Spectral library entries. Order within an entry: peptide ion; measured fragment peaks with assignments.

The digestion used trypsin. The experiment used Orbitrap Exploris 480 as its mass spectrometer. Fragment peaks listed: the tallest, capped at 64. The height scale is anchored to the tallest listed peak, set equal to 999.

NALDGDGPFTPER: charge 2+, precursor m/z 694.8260
```
124.885 ... 85
158.093 ... 190 = a2+
175.119 ... 84 = y1+
178.053 ... 122
186.087 ... 220 = b2+
226.546 ... 999
363.140 ... 84
401.218 ... 155 = y3+
803.395 ... 349 = y7+
975.472 ... 120 = y9+
1090.479 ... 210 = y10+
1203.580 ... 84 = y11+
```
Probability correct: 99%